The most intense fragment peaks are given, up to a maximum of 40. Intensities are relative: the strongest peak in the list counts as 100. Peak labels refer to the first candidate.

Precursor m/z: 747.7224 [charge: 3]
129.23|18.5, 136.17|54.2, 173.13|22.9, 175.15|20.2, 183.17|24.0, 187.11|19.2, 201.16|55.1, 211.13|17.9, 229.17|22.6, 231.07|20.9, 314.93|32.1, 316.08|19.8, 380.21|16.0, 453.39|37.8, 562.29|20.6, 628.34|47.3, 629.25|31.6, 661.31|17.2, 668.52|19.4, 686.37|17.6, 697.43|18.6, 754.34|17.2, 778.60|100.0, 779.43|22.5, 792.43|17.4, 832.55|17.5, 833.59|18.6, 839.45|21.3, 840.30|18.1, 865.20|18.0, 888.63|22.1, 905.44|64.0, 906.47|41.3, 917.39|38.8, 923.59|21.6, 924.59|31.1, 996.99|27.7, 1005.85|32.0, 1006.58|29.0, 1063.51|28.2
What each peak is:
175.15,y1
661.31,y6
905.44,y8
453.39,y8++
1063.51,y10
778.60,y15++
201.16,b2
686.37,b6
229.17,y2-NH3
833.59,y16-H2O++
183.17,b2-H2O
832.55,b16-H2O++
173.13,a2
906.47,y8 isotope
Match: SIEDLQPPNALSAPFTNSLAR
Posterior probability: 90%
Could also be: -
Modifications: none | Elemental formula: C98H157N27O33 | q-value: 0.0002 | Protein match: Formin-like protein 3 (Fmnl3, Q6ZPF4) | Protein positions: 174-194 | Observed mass: 2240.145 Da | Residues whose order the peaks leave open: S1-I2, E3-Q6, P7-L11, S12-A13, P14-F15, T16-A20

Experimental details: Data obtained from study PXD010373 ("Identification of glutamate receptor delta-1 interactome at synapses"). Organism: Mus musculus. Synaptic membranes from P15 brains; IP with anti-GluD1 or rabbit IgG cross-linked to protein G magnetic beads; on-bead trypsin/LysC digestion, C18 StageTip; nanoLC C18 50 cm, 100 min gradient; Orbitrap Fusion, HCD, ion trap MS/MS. The sample: strain: Swiss; material: brain synaptic membrane fraction; time: postnatal day 15; extract: immunoprecipitation, on-bead tryptic digest. Digested with trypsin. Data were collected with HCD fragmentation on Orbitrap Fusion Lumos. Fragment masses are of low resolution, good to about 0.5 m/z.